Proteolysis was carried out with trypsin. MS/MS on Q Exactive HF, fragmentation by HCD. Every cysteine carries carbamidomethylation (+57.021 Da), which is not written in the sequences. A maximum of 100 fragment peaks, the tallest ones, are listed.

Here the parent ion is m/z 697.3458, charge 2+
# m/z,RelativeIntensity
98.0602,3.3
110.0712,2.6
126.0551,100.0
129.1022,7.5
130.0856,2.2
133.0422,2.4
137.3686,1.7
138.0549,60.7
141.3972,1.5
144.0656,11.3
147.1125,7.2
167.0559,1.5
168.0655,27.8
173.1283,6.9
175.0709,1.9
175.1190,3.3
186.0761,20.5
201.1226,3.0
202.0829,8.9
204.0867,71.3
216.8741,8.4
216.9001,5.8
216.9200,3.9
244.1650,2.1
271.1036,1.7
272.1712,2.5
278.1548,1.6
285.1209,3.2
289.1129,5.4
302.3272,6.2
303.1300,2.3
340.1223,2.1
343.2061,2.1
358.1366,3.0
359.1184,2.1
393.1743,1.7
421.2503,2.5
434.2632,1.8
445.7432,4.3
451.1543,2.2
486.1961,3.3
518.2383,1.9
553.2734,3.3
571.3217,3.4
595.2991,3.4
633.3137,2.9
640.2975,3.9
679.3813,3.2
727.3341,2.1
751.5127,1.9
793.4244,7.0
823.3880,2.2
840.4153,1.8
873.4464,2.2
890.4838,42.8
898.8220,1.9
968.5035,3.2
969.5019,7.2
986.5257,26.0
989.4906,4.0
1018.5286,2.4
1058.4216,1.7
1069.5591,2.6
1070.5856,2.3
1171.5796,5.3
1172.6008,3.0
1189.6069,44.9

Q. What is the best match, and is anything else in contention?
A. SNSSQPPPQQAPR (confidence 99%)

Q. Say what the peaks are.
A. y8 at 890.4838, b2 at 202.0829, y7 at 793.4244, b3 at 289.1129, y8++ at 445.7432, b5-H2O at 486.1961, y1 at 175.1190, b4-H2O at 358.1366, y2 at 272.1712, y9 at 1018.5286, y8-NH3 at 873.4464, y3 at 343.2061, b4-NH3 at 359.1184, b3-H2O at 271.1036

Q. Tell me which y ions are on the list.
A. y1, y2, y3, y7, y8 and y9.